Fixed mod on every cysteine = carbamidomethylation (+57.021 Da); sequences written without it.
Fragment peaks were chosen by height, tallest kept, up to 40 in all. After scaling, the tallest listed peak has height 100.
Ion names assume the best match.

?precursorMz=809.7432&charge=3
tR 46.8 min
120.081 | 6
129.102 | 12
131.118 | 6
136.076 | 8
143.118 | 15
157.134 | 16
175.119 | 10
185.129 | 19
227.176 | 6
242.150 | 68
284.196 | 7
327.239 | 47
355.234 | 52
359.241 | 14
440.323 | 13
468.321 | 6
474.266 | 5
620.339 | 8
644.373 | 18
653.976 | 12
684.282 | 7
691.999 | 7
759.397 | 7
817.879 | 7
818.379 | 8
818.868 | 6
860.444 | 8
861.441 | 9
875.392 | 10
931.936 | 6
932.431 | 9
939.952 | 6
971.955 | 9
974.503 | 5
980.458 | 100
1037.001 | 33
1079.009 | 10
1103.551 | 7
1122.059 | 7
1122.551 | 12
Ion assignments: 175.12 (y1 +R); 359.24 (y3 +LA); 474.27 (y4 +D); 644.37 (y6 +GI); 759.40 (y7 +D); 860.44 (y8 +T); 817.88 (y14++); 875.39 (y15++ +D); 931.94 (y16++ +L); 980.46 (y17++ +P); 1037.00 (y18++ +L); 1122.06 (y20++ +GI); 185.13 (b2 +IA); 242.15 (b3 +G); 355.23 (b4 +I); 468.32 (b5 +L); 971.96 (y17-NH3++); 157.13 (a2); 327.24 (a4); 440.32 (a5); 227.18 (internal IL); 284.20 (internal GIL); 684.28 (internal PLDNED); 818.38 (y14++ M+1); 932.43 (y16++ M+1); 1122.55 (y20++ M+1)
Best match: IAGILPLDNEDQCKTDGIDLAR, probability 99%
Mods: only the fixed ones
Formula: C102H171N29O37S
Calculated monoisotopic mass: 2426.2111 Da
Precursor error: -1.4 ppm
Cleavages seen: 13 of 21
From protein: Centriolar coiled-coil protein of 110 kDa (CCP110, O43303)
Residues: 142-163
Organism: Homo sapiens
Observed mass: 2426.208 Da
Order not fixed by the main ion series: I1-A2, N9-K14, G17-I18, L20-A21

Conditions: The sample was prepared from Homo sapiens. Sample conditions: strain: HEK293T; medium: DMEM with 10% fetal calf serum and 2 mM glutamine; method: Q Exactive, HCD, label-free. Protein digestion was performed with trypsin. Method used for fragmentation: HCD.